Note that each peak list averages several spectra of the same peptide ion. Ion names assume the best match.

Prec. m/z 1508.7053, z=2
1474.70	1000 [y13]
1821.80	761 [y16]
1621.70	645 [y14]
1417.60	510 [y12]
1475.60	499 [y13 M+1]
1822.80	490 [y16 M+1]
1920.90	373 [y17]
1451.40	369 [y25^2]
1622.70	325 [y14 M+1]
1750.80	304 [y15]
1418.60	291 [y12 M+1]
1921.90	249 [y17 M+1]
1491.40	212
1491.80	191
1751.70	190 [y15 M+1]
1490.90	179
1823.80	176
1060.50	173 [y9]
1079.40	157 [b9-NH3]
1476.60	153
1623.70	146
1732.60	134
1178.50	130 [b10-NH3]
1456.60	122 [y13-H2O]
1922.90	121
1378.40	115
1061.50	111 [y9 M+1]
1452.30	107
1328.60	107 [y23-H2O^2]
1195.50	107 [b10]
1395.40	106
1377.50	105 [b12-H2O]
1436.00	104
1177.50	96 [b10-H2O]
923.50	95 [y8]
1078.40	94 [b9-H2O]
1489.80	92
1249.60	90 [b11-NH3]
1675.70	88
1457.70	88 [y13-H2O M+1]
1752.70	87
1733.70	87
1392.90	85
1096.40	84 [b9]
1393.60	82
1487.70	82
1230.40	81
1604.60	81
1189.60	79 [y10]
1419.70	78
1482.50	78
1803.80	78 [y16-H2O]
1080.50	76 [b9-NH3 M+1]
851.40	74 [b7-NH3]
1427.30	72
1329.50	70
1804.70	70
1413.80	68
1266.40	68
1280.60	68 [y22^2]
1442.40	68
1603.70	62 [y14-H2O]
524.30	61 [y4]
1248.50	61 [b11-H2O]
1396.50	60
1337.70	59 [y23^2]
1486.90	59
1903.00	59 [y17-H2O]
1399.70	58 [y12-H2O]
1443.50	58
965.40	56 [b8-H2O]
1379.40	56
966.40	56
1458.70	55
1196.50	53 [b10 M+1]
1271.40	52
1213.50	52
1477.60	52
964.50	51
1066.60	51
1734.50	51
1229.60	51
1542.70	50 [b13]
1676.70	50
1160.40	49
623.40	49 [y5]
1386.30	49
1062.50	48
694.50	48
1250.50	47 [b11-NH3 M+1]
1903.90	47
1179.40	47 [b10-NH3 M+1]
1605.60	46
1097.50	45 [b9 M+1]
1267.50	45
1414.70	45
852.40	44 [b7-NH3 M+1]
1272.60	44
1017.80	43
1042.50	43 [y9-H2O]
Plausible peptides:
1. DVQNTFYDIVAEFGPMEHTQAVDYVK: 99%
Modifications: none
Theoretical neutral mass: 3015.3960 Da
Source protein: NADPH--cytochrome P450 reductase (Por, P00388)
Organism: Rattus norvegicus
Residues the ladder does not order: V2-Q3, T5-I9, P15-M16, T19-A21, D23-K26

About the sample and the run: In terms of species, the sample is from Rattus norvegicus. The peptide ions were fragmented by CID. Fragments were measured at unit resolution, so match them within 0.5 m/z.